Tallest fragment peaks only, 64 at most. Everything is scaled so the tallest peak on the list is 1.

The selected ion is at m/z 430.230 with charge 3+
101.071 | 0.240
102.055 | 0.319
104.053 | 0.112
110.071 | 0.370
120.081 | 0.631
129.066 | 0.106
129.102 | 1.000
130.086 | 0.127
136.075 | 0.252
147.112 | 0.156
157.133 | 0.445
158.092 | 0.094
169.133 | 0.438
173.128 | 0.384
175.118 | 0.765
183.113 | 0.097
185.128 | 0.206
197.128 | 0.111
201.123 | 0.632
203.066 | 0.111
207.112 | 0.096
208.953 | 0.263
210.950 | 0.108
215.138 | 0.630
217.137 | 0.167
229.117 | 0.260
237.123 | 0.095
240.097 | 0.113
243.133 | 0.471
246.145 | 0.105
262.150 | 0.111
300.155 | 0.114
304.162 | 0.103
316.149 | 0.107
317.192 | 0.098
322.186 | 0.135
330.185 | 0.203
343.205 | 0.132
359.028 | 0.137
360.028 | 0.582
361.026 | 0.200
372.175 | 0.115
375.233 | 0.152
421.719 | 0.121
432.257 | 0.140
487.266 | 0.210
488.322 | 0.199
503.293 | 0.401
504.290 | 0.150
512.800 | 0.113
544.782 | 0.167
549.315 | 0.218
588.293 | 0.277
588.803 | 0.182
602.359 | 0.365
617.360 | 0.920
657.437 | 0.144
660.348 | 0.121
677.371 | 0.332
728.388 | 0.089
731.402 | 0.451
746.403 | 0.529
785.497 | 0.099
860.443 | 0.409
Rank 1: LSDLEEVAKER (99%)
Modified residues: none | Molecular formula: C54H93N15O21 | Explained intensity: 32% | From protein: Cilia- and flagella-associated protein 45 (CFAP45, Q9UL16) | Residues: 162-172 | Species: Homo sapiens | Measured neutral mass: 1287.668 Da
Fragment annotation:
102.06,Imm-E
158.09,y1-NH3
173.13,a2
175.12,y1
183.11,b2-H2O
201.12,b2
300.16,internal EVA
304.16,y2
316.15,b3
372.18,internal LEE
421.72,y7-H2O++
432.26,y3
487.27,y8++
503.29,y4
544.78,y9++
588.29,y10++
602.36,y5
731.40,y6
860.44,y7

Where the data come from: Organism: Homo sapiens. Experimental condition: material: ejaculated spermatozoa. Peptides were produced with trypsin as the protease. Ions fragmented via HCD.